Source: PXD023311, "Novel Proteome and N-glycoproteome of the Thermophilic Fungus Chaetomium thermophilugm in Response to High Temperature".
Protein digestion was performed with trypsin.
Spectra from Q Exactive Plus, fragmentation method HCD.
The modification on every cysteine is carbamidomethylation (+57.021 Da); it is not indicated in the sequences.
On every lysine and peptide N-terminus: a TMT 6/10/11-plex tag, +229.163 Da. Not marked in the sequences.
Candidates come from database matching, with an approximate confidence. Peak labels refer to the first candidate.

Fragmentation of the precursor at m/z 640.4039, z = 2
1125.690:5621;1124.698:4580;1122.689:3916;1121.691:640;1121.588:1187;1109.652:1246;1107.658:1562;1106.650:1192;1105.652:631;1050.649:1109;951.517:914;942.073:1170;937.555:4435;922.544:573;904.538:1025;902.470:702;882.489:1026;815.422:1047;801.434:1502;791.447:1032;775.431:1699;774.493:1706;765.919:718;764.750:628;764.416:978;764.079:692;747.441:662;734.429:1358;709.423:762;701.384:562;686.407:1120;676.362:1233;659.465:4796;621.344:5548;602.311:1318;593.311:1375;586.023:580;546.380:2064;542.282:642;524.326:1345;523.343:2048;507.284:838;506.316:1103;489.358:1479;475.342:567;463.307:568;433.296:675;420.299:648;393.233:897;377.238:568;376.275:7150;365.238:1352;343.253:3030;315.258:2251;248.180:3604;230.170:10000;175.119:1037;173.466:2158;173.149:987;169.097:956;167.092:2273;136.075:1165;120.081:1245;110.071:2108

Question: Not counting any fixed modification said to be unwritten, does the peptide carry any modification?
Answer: Nope.

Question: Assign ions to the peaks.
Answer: y1 +K at 376.28; y2 +L at 489.36; y3 +G at 546.38; y4 +L at 659.47; y5 +D at 774.49; y6 +Y at 937.56; b1 +I at 343.25; b2 +Y at 506.32; b3 +D at 621.34; b4 +L at 734.43; b5 +G at 791.45; b6 +L at 904.54; a1 at 315.26; imm Y at 136.08; tag ion at 230.17

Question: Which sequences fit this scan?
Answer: IYDLGLK
ID confidence: high

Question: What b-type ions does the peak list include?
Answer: b1, b2, b3, b4, b5 and b6.